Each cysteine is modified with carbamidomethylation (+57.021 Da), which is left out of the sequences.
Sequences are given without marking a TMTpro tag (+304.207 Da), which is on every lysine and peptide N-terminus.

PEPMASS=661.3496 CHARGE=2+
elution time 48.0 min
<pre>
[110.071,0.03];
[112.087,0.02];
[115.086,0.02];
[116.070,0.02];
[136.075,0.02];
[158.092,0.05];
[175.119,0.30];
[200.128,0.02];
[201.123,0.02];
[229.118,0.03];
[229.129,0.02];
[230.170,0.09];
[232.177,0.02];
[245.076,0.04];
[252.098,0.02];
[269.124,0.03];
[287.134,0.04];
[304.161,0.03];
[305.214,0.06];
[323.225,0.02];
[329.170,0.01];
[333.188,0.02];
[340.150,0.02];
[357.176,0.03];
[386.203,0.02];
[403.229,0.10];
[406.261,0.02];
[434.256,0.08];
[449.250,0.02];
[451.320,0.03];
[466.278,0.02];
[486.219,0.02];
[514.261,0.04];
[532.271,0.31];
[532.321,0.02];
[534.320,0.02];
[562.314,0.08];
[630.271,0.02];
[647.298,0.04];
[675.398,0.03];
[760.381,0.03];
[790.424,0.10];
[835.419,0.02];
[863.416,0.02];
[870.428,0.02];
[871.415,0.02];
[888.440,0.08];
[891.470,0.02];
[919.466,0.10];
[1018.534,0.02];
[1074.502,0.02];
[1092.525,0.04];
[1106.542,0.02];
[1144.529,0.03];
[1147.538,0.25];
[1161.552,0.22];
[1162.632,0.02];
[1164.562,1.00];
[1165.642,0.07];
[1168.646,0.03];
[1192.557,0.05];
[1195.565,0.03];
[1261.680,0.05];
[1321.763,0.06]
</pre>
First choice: EQLDEVER
Estimated confidence: 0.99
Mods: only the fixed ones | Matched intensity: 42% | Bond coverage: 7 of 7 | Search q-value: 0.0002 | Species: Mus musculus
Assignments: {"532.27": "y4", "175.12": "y1", "790.42": "b4", "919.47": "b5", "403.23": "y3", "434.26": "b1", "562.31": "b2", "888.44": "y7", "305.21": "whole tag", "158.09": "y1-17", "287.13": "y2-17", "514.26": "y4-18", "647.30": "y5", "760.38": "y6", "304.16": "y2", "357.18": "internal-QLD", "675.40": "b3", "112.09": "immonium R-17", "630.27": "y5-17", "1018.53": "b6", "406.26": "a1", "891.47": "a5", "871.42": "y7-17", "870.43": "y7-18", "486.22": "internal-QLDE", "386.20": "y3-17", "534.32": "a2"}

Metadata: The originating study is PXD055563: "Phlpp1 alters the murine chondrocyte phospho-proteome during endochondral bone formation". Source organism: Mus musculus. Recorded for this sample: material: chondrocytes; extract: total protein (unenriched); fraction: 03. The proteins underwent trypsin digestion. Mass spectrometer: Orbitrap Fusion Lumos.